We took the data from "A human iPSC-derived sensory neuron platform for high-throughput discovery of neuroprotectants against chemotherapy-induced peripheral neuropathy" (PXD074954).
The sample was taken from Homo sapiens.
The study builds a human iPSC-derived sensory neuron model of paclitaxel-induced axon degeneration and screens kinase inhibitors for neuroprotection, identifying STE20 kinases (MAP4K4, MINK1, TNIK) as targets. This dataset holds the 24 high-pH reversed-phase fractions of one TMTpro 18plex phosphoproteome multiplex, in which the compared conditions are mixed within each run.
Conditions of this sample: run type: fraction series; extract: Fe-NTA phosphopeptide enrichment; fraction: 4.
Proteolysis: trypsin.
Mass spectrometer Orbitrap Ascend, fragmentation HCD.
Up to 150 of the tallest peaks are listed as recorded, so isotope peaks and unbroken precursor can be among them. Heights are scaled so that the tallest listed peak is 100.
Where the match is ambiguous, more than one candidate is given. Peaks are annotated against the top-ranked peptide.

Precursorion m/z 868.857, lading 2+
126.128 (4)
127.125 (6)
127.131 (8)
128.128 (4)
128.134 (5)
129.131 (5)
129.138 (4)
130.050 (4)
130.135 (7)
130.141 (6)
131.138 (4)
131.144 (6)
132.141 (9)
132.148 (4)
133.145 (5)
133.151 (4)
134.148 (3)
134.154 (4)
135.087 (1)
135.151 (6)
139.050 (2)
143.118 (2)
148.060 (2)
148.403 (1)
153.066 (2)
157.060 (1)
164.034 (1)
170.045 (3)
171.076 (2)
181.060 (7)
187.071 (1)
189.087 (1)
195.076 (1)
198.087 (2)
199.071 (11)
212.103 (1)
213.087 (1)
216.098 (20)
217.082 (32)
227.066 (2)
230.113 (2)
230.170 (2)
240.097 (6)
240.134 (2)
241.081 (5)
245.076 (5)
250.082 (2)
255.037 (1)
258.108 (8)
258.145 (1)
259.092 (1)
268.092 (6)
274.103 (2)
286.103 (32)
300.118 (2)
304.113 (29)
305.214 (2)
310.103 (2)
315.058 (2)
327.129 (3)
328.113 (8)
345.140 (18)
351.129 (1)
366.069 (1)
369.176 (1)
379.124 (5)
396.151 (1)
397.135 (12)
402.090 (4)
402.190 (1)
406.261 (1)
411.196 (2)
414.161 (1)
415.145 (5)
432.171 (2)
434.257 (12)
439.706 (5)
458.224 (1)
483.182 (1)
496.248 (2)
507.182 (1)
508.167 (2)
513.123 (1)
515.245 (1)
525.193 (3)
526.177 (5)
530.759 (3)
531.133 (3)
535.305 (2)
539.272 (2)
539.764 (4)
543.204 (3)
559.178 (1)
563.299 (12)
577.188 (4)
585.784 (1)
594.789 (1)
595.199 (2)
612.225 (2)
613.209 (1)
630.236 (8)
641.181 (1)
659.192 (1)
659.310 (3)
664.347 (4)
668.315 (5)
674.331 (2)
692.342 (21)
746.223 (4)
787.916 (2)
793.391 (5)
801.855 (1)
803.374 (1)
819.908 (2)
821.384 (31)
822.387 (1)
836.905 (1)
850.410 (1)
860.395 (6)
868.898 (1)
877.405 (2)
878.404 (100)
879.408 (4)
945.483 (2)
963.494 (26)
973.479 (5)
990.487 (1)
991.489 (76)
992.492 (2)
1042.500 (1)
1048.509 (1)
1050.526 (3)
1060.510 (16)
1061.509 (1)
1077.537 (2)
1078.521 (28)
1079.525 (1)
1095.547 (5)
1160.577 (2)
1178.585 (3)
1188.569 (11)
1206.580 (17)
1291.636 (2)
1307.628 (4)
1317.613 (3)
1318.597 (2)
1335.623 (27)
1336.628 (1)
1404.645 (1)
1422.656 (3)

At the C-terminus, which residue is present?
E (glutamate).

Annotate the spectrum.
148.060 y1, 315.058 y2, 402.090 y3, 531.133 y4, 659.192 y5, 746.223 y6, 434.257 b1, 563.299 b2, 692.342 b3, 821.384 b4, 878.404 b5, 991.489 b6, 1078.521 b7, 1206.580 b8, 1335.623 b9, 1422.656 b10, 130.050 y1-H2O, 217.082 y2-H3PO4, 304.113 y3-H3PO4, 513.123 y4-H2O, 641.181 y5-H2O, 674.331 b3-H2O, 803.374 b4-H2O, 860.395 b5-H2O, 973.479 b6-H2O, 1060.510 b7-H2O, 1188.569 b8-H2O, 1317.613 b9-H2O, 1318.597 b9-NH3, 1404.645 b10-H2O, 406.261 a1, 535.305 a2, 664.347 a3, 793.391 a4, 850.410 a5, 963.494 a6, 1050.526 a7, 1178.585 a8, 1307.628 a9, 187.071 int EG, 198.087 int SQ-H2O, 216.098 int SQ, 230.113 int QE-CO, 240.097 int QE-H2O, 240.134 int GIS-H2O, 241.081 int EE-H2O, 255.037 int SS[+79.9663], 258.108 int QE, 258.145 int GIS, 259.092 int EE, 327.129 int SQE-H2O, 345.140 int SQE, 432.171 int SQES, 458.224 int ISQE, 305.214 cleaved tag, 126.128 tag reporter, 127.125 tag reporter, 127.131 tag reporter, 128.128 tag reporter, 128.134 tag reporter, 129.131 tag reporter, 129.138 tag reporter, 130.135 tag reporter, 130.141 tag reporter, 131.138 tag reporter, 131.144 tag reporter, 132.141 tag reporter, 132.148 tag reporter, 133.145 tag reporter, 133.151 tag reporter, 134.148 tag reporter, 134.154 tag reporter, 135.151 tag reporter, 822.387 b4 isotope, 879.408 b5 isotope, 992.492 b6 isotope, 1061.509 b7-H2O isotope, 1079.525 b7 isotope, 1336.628 b9 isotope

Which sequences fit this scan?
[+304.2071]-EEEEGISQESS[+79.9663]E
Estimated confidence: 99%

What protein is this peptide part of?
High mobility group protein HMG-I/HMG-Y (HMGA1, P17096), residues 93 to 104.

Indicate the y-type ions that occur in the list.
y1, y2, y3, y4, y5 and y6.